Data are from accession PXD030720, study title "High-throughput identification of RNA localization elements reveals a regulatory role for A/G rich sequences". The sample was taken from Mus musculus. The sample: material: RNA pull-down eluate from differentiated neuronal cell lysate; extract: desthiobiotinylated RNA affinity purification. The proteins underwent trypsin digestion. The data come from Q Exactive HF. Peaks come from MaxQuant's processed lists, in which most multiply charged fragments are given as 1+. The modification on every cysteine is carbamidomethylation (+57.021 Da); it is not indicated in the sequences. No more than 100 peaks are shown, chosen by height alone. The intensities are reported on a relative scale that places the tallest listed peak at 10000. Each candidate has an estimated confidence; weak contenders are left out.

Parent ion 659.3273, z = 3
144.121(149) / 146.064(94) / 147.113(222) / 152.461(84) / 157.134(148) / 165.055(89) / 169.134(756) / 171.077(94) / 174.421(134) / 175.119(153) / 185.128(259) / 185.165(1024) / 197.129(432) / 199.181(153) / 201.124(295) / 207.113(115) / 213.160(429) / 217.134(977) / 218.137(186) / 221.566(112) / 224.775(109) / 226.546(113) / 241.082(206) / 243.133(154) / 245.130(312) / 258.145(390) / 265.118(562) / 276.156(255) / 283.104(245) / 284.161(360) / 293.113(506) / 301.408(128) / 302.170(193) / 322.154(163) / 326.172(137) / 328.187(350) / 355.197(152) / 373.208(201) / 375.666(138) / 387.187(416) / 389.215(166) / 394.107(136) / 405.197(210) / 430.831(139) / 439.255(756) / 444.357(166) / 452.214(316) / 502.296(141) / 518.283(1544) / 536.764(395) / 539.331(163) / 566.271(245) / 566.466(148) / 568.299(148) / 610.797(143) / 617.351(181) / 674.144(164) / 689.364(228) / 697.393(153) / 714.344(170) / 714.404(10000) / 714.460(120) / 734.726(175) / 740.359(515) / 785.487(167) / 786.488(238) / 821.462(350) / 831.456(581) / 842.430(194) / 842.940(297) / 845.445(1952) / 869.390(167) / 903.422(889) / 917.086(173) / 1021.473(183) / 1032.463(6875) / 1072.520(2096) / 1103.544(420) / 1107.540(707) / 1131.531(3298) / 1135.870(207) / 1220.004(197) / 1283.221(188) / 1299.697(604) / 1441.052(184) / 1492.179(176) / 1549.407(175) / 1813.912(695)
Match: YEERPVEEVMPVLEEK (prob. 99%)
Mods: none
Chemical formula: C87H138N20O30S
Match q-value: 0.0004
From protein: Staphylococcal nuclease domain-containing protein 1 (Snd1, Q78PY7)
Location: 661-676
Protein's organism: Mus musculus
Observed mass: 1974.960 Da
Peptide ends: one end was not made by the enzyme
Residues the ladder does not order: Y1-E2, E3-E7
What each peak is: y6 = 714.40; b8 = 1032.46; b9 = 1131.53; y7 = 845.45; y4 = 518.28; int. VL-CO = 185.17; b7 = 903.42; int. PV-CO = 169.13; int. PVLE = 439.26; a2 = 265.12; b2 = 293.11; int. PV = 197.13; int. VL = 213.16; a9 = 1103.54; y3-H2O = 387.19; y2-H2O = 258.15; b7++ = 452.21; y2 = 276.16; b9++ = 566.27; y1 = 147.11; y3 = 405.20; y14++ = 842.43; y5 = 617.35; int. LE = 243.13; int. PVLEE = 568.30; int. PVE = 326.17